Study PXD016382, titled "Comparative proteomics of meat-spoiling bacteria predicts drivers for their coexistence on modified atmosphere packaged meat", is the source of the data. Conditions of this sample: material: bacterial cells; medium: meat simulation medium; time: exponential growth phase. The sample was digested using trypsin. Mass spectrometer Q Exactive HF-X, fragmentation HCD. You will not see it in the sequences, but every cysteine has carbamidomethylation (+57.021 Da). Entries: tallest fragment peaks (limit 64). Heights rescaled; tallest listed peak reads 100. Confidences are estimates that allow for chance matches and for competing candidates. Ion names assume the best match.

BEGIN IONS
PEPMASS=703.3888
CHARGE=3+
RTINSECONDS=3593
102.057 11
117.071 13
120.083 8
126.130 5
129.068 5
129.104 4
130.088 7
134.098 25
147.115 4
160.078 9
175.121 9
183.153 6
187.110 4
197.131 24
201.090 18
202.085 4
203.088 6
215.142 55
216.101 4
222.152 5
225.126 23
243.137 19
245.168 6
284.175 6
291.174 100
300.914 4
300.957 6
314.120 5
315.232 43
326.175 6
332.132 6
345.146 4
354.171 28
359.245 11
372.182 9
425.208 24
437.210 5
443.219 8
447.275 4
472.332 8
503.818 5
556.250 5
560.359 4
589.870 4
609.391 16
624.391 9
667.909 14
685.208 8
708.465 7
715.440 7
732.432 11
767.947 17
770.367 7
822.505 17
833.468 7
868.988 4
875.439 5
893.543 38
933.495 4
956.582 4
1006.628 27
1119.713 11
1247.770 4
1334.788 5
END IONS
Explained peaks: 215.142 -> a2; 893.543 -> y8; 354.171 -> b3-18; 1006.628 -> y9; 425.208 -> b4-18; 225.126 -> b2-18; 243.137 -> b2; 201.090 -> internal EA; 822.505 -> y7; 767.947 -> y15(2+); 609.391 -> y5; 667.909 -> y13(2+); 1119.713 -> y10; 732.432 -> y14(2+); 102.057 -> a1; 359.245 -> y3; 175.121 -> y1; 624.391 -> y12(2+); 372.182 -> b3; 472.332 -> y4; 443.219 -> b4; 708.465 -> y6; 833.468 -> y16(2+); 332.132 -> internal EAM; 203.088 -> internal AM; 314.120 -> internal EAM-18; 503.818 -> y9(2+); 129.068 -> internal GA; 556.250 -> b5-18; 216.101 -> internal SGA; 868.988 -> y17(2+); 447.275 -> y8(2+); 1247.770 -> y12; 345.146 -> internal AESG; 560.359 -> y10(2+)
Best match: EIEAMAESGALLANVHIALR
Probability correct: 99%
Competing matches: none found
Matched intensity: 57% | From protein: Methionine aminopeptidase (map, A0AAW9JYD3) | Protein positions: 9-28 | Species: Carnobacterium maltaromaticum | Order not shown by the fragments: E1-I2, G9-A10, A18-L19